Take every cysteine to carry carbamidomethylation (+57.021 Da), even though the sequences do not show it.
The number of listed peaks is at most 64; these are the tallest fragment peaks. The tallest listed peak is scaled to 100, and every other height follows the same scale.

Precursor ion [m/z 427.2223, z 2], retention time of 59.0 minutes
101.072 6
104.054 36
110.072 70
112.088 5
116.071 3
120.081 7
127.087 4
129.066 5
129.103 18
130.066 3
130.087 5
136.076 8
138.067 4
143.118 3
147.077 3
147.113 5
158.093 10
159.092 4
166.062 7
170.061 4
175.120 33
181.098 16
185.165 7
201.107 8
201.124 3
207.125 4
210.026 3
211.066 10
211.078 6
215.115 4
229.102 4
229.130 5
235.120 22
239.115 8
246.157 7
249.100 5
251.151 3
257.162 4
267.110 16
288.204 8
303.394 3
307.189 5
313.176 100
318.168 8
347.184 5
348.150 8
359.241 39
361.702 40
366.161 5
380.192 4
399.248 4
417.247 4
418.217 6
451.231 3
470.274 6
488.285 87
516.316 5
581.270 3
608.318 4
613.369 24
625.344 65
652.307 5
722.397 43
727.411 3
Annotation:
y1 175.120
y2 246.157
y3 359.241
y4 488.285
y5 625.344
y5^2 313.176
y6 722.397
y6^2 361.702
b2 229.102
b3 366.161
y1-17 158.093
y2-17 229.130
y4-18 470.274
y5-17 608.318
b3-18 348.150
a2 201.107
parent-18^2 418.217
PH-28 internal 207.125
PH internal 235.120
HE-28 internal 239.115
HE-18 internal 249.100
HE internal 267.110
HEL internal 380.192
HELA internal 451.231
imm(M) 104.054
imm(H) 110.072
imm(R-17) 112.088
Suggested sequence: MPHELAR
Confidence: 99%
Other candidates: none
Modifications: none | Monoisotopic mass: 852.4276 Da | Intensity explained: 74% | Backbone bonds with an ion: 6 of 6 | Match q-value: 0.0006 | Species: Drosophila melanogaster | Precursor neutral mass: 852.430 Da | Peptide ends: one end was not made by the enzyme

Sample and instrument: Species sampled: Drosophila melanogaster. enzyme=trypsin. Fragmentation: HCD.